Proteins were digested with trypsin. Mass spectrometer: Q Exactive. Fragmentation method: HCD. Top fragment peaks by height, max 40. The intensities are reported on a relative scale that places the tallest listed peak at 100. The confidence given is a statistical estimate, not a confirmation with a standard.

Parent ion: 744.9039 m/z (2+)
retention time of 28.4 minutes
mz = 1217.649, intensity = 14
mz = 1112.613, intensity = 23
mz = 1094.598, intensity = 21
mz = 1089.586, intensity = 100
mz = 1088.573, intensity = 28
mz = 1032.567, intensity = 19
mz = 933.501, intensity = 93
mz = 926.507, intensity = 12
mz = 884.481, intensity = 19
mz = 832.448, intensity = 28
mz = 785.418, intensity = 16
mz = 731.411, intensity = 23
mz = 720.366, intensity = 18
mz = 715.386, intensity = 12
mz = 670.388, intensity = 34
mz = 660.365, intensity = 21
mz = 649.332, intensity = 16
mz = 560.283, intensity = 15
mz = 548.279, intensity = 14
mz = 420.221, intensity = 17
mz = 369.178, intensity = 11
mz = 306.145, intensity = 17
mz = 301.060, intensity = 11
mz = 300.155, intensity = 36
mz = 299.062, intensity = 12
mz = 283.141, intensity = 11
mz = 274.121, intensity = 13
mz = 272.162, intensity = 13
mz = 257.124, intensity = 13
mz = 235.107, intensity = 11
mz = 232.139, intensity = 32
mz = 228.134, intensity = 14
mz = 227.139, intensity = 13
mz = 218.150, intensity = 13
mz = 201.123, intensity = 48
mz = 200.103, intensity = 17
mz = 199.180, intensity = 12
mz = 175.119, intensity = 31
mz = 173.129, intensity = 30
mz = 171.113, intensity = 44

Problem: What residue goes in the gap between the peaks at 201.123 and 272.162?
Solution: The distance between the peaks is 71.039, which fits the residue mass of alanine (A), 71.037.

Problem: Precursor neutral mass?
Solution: 1487.793 Da [(m/z − 1.00728) × 2].

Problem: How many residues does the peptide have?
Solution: It contains 15 residues.

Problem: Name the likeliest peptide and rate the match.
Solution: SLAQGVTTASIIDGR, confident, 99%

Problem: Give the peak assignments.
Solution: 173.129 is a2 | 175.119 is y1 | 200.103 is AQ internal | 201.123 is b2 | 232.139 is y2 | 257.124 is AQG internal | 272.162 is b3 | 660.365 is y6 | 731.411 is y7 | 832.448 is y8 | 933.501 is y9 | 1032.567 is y10 | 1089.586 is y11 | 1217.649 is y12

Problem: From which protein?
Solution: acetylglutamate kinase (LOC104249575, A0A1U7YMJ1, Nicotiana sylvestris), residues 312 to 326 (shared; other genes: 2).

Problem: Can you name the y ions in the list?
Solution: y1, y2, y6, y7, y8, y9, y10, y11 and y12.

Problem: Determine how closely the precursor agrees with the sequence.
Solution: Expected m/z 744.9045; deviation -0.8 ppm.

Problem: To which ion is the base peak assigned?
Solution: m/z 1089.586 is due to y11, that is, the last 11 residues (GVTTASIIDGR), charge 1+.